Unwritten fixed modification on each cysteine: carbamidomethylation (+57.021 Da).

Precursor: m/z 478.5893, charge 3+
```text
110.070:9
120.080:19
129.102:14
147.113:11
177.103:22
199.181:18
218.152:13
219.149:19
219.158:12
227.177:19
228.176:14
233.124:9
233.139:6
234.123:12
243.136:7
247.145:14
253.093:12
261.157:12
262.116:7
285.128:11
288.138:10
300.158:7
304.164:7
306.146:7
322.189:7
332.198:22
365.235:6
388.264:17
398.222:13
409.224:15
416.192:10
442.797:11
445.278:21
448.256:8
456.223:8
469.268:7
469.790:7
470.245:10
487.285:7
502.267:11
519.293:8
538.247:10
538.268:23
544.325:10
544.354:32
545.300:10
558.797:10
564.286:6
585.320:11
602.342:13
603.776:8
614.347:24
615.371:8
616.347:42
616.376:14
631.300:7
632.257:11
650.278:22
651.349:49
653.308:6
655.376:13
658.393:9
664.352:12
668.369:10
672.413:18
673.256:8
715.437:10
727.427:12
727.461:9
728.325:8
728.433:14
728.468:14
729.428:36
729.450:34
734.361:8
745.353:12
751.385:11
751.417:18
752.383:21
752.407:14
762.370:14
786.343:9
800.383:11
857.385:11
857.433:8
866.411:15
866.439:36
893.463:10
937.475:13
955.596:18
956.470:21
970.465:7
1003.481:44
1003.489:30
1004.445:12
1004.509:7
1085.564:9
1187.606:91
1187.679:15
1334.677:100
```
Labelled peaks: y1 +K (147.113) | y2 +A (218.152) | y7 (751.385) | y8 +D (866.439) | y9 +H (1003.481) | y10²⁺ +I (558.797) | y11 +A (1187.606) | y12 +F (1334.677) | b2 +VF (247.145) | y1-H2O (129.102) | y7-NH3 (734.361) | b7-H2O (752.383) | a2 (219.149) | int(EGL) (300.158) | int(AIH) (322.189) | int(FAI) (332.198) | imm. H (110.070) | imm. F (120.080)
Putative peptide: VFAIHDSFEGLAK (0.99)
Mods: none; Theoretical neutral mass: 1432.7351 Da; Precursor mass error: +7.7 ppm; Backbone bonds with an ion: 8 of 12; Source protein: ATP-dependent 6-phosphofructokinase (A0A0K0E0S9); Location: 477-489; Organism: Strongyloides stercoralis; Neutral mass: 1432.746 Da

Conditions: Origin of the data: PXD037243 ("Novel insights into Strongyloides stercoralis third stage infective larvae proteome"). Organism(s): Strongyloides stercoralis. The sample: material: infective third-stage larvae (iL3); time: 3 days agar plate culture; extract: RapiGest SF in TEAB lysate, tryptic digest. The enzyme used for digestion was trypsin. Measured on TripleTOF 5600.